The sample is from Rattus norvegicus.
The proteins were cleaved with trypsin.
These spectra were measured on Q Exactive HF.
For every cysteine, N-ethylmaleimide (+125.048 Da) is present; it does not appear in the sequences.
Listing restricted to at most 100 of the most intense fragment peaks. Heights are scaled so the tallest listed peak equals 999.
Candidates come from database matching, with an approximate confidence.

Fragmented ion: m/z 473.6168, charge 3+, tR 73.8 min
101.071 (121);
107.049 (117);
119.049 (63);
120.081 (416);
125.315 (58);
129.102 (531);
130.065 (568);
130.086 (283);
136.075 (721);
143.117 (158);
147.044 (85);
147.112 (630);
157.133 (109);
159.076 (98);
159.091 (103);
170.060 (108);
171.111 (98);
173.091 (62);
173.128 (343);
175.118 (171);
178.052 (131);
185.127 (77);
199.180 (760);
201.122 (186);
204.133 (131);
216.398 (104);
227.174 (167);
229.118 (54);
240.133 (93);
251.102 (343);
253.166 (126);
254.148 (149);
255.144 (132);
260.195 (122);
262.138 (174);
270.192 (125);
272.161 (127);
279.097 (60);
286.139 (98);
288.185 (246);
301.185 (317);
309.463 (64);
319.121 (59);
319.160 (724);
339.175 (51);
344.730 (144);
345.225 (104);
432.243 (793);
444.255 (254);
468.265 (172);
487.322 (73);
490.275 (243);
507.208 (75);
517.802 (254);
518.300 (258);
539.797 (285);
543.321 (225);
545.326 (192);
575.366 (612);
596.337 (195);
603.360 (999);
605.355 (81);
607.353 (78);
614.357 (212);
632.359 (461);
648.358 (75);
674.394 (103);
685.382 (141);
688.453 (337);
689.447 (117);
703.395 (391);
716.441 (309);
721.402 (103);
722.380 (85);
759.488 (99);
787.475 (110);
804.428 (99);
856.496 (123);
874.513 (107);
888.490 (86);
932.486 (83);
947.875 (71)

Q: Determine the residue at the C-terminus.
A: Lysine, i.e. K.

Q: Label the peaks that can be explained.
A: 147.11 [y(1) +K]; 262.14 [y(2) +D]; 319.16 [y(3) +G]; 432.24 [y(4) +L]; 545.33 [y(5) +I]; 632.36 [y(6) +S]; 703.40 [y(7) +A]; 270.19 [b(2) +LR]; 490.28 [b(4) +YG]; 603.36 [b(5) +L]; 716.44 [b(6) +L]; 787.48 [b(7) +A]; 874.51 [b(8) +S]; 129.10 [y(1)-18]; 130.09 [y(1)-17]; 685.38 [y(7)-18]; 253.17 [b(2)-17]; 856.50 [b(8)-18]; 575.37 [a(5)]; 759.49 [a(7)]; 254.15 [LAS-18 internal]; 272.16 [LAS internal]; 286.14 [LGD internal]; 136.08 [immonium Y]

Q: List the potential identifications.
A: LRYGLLASILGDK
Est. probability: 0.99

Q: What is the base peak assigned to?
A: The peak at m/z 603.360 comes from b(5), that is, the first 5 residues (LRYGL), charge 1+.